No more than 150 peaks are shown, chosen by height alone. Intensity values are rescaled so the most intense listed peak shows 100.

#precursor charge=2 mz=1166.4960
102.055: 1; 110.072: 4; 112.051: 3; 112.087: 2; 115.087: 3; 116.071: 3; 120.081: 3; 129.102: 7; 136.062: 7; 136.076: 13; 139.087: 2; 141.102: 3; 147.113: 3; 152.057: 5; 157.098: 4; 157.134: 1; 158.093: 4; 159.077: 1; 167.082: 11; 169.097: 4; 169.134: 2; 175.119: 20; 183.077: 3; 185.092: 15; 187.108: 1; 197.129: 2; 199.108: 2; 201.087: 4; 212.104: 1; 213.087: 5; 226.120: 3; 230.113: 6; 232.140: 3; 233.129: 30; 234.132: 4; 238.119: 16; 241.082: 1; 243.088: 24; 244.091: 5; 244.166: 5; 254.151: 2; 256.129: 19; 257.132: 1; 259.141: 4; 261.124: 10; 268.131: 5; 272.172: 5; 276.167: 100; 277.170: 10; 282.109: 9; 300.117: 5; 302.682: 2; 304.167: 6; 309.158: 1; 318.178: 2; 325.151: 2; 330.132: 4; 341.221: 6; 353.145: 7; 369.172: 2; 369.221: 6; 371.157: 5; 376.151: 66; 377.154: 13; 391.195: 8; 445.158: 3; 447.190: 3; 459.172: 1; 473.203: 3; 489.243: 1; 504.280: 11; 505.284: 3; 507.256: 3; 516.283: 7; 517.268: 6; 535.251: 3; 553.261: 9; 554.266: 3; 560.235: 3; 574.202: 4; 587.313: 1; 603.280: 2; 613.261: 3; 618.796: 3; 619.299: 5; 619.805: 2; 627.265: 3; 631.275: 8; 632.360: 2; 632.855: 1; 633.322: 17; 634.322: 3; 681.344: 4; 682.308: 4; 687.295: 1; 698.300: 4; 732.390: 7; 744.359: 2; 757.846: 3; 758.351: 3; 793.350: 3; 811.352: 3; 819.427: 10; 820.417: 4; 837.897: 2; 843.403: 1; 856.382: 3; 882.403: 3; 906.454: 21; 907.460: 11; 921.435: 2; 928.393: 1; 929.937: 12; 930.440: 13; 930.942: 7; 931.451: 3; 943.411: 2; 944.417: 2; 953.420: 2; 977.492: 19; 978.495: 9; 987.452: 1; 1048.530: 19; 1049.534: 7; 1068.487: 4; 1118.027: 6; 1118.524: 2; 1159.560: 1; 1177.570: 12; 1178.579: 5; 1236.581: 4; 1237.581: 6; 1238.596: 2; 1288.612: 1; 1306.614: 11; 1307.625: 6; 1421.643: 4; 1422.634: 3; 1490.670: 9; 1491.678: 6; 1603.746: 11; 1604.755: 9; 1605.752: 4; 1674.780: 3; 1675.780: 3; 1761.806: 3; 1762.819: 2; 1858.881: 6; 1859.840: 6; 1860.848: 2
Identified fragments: y(1) = 175.119 | y(2) = 276.167 | y(3) = 391.195 | y(4) = 504.280 | y(5) = 633.322 | y(6) = 732.390 | y(7) = 819.427 | y(8) = 906.454 | y(9) = 977.492 | y(10) = 1048.530 | y(11) = 1177.570 | y(12) = 1306.614 | y(13) = 1421.643 | b(2) = 261.124 | b(3) = 376.151 | b(4) = 473.203 | b(5) = 560.235 | b(6) = 631.275 | b(7) = 744.359 | y(1)-NH3 = 158.093 | y(2)-NH3 = 259.141 | y(11)-H2O = 1159.560 | y(12)-H2O = 1288.612 | y(14)-H3PO4 = 1490.670 | y(15)-H3PO4 = 1603.746 | y(16)-H3PO4 = 1674.780 | y(16)-H3PO4^2 = 837.897 | y(17)-H3PO4 = 1761.806 | y(18)-H3PO4 = 1858.881 | y(18)-H3PO4^2 = 929.937 | y(19)-H3PO4^2 = 987.452 | b(6)-H2O = 613.261 | a(2) = 233.129 | a(6) = 603.280 | int. PS-CO = 157.098 | int. SA = 159.077 | int. PS-H2O = 167.082 | int. SV-H2O = 169.097 | int. EA-H2O = 183.077 | int. PS = 185.092 | int. SV = 187.108 | int. EA = 201.087 | int. AAS-H2O = 212.104 | int. DP = 213.087 | int. AAS = 230.113 | int. PSA-H2O = 238.119 | int. PSA = 256.129 | int. DPS-H2O = 282.109 | int. DPS = 300.117 | int. EEA = 330.132 | int. DPSA = 371.157 | int. DEEA = 445.158 | Imm-E = 102.055 | Imm-R-NH3 = 112.087 | Imm-Y = 136.076 | a(2)+i = 234.132 | int. PSA+i = 257.132 | y(2)+i = 277.170 | b(3)+i = 377.154 | y(4)+i = 505.284 | y(5)+i = 634.322 | y(8)+i = 907.460 | y(18)-H3PO4^2+i = 930.440 | y(18)-H3PO4^2+2i = 930.942 | y(18)-H3PO4^2+3i = 931.451 | y(9)+i = 978.495 | y(10)+i = 1049.534 | y(11)+i = 1178.579 | y(12)+i = 1307.625 | y(13)+i = 1422.634 | y(14)-H3PO4+i = 1491.678 | y(15)-H3PO4+i = 1604.755 | y(15)-H3PO4+2i = 1605.752 | y(16)-H3PO4+i = 1675.780 | y(17)-H3PO4+i = 1762.819
Candidate: PYDPSALS(+79.97)DEEAASSVELDTR
Probability correct: 0.99
Modifications: phosphorylation on S8 | Elemental formula: C94H147N24O43P | Precursor error: -0.7 ppm | Intensity explained: 73% | Precursor neutral mass: 2330.977 Da | Residues the ladder does not order: P1-Y2

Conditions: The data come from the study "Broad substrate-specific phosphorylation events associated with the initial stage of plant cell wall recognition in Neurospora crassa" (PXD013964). The sample was obtained from Neurospora crassa. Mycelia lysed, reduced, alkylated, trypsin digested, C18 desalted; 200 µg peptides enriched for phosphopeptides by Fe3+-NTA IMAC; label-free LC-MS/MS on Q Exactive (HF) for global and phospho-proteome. The enzyme used for digestion was trypsin.